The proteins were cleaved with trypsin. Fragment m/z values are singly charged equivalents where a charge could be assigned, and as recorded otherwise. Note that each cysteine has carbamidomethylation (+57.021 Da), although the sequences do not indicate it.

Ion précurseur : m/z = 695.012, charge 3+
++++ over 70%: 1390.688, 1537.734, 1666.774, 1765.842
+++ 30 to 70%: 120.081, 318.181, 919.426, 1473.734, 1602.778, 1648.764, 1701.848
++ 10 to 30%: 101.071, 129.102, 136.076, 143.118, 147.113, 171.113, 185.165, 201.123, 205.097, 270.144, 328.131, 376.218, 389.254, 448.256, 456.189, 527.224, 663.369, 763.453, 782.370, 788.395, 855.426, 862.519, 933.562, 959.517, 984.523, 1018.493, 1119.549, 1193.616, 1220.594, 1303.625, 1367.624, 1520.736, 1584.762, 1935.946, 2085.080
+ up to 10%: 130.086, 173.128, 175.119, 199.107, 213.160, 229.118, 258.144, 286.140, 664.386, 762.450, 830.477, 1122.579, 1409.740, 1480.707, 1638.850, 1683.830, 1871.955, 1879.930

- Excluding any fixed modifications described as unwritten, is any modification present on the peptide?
  Yes. To report: oxidation on M8 and oxidation on M14.

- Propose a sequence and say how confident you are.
  FGIVEGLM(+15.99)TTVHSM(+15.99)TATQK [firm, 99%]

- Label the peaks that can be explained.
  immonium Q at 101.071, immonium F at 120.081, y1-H2O at 129.102, y1-NH3 at 130.086, int(GI-CO) at 143.118, y1 at 147.113, int(GI) at 171.113, int(TV-CO) at 173.128, int(IV-CO) at 185.165, int(TV) at 201.123, b2 at 205.097, int(IV) at 213.160, int(VE) at 229.118, y2-NH3 at 258.144, int(VEG) at 286.140, b3 at 318.181, y3 at 376.218, y7 at 782.370, y8-CH4SO at 855.426, y8 at 919.426, y9 at 1018.493, y10 at 1119.549, y11 at 1220.594, y12-CH4SO at 1303.625, y12 at 1367.624, y14-CH4SO at 1473.734, y13 at 1480.707, y14 at 1537.734, y15-CH4SO at 1602.778, y15-H2O at 1648.764, y15 at 1666.774, y16-CH4SO at 1701.848, y16 at 1765.842, y18-CH4SO at 1871.955, y18 at 1935.946

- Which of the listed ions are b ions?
  b2 and b3.

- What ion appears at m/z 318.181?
  The signal at m/z 318.181 is annotated b3: the first 3 residues (FGI), charge 1+.

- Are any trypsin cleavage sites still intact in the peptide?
  No missed cleavages.

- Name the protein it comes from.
  Glyceraldehyde-3-phosphate dehydrogenase (LOC104239159, A0A1U7XQW1, Nicotiana sylvestris), residues 170 to 188 (other genes whose proteins hold it: 3).